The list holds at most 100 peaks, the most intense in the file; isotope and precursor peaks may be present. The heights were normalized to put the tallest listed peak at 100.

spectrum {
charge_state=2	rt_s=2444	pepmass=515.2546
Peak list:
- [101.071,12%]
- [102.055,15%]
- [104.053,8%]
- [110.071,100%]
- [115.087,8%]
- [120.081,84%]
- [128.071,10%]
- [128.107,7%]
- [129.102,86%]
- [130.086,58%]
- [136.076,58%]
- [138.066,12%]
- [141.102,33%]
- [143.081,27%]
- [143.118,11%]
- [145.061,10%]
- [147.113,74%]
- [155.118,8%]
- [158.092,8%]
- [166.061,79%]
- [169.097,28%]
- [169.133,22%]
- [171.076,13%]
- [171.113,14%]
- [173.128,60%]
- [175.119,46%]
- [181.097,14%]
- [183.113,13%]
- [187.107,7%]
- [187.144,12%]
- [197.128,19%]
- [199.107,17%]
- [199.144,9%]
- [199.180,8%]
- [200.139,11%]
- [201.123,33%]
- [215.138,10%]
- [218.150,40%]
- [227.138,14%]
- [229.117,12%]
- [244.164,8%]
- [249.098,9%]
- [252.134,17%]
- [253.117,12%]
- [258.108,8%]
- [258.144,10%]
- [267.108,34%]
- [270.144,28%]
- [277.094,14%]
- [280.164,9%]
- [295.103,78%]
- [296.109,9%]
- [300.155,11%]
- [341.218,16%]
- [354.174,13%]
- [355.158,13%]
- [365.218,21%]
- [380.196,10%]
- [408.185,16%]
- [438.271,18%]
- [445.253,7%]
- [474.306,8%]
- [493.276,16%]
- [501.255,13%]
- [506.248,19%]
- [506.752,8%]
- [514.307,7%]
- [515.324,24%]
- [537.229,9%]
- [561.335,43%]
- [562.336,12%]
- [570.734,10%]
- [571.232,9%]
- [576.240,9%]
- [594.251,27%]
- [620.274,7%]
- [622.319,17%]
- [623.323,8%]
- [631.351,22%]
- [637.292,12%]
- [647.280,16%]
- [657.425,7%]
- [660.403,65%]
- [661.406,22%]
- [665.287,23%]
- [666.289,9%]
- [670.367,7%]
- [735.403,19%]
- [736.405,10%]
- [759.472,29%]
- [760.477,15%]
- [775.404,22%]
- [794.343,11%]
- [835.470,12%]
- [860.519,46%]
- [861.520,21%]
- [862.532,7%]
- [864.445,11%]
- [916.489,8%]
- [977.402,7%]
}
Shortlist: {"(fo)-HEIEGAFAK": 0.90}
Modified residues: formylation on the N-terminus
Formula: C46H68N12O15
Backbone bonds with an ion: 8 of 8
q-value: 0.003
Neutral mass: 1028.495 Da
Ions assigned: 102.055 imm(E), 110.071 imm(H), 120.081 imm(F), 129.102 y_1-H2O, 130.086 y_1-NH3, 138.066 a_1, 147.113 y_1, 166.061 b_1, 200.139 y_2-H2O, 201.123 y_2-NH3, 218.150 y_2, 258.108 internal-EGA, 267.108 a_2, 277.094 b_2-H2O, 295.103 b_2, 296.109 b_2 isotope, 300.155 internal-IEG, 365.218 y_3, 380.196 a_3, 408.185 b_3, 493.276 y_5, 506.248 p-H2O++, 506.752 p-H2O++ isotope, 537.229 b_4, 576.240 b_5-H2O, 594.251 b_5, 622.319 y_6, 623.323 y_6 isotope, 637.292 a_6, 647.280 b_6-H2O, 665.287 b_6, 666.289 b_6 isotope, 735.403 y_7, 736.405 y_7 isotope, 794.343 b_7-H2O, 864.445 y_8

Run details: The sample material stems from Drosophila melanogaster. The proteins had been digested by trypsin. Fragmentation: HCD; instrument: Q Exactive.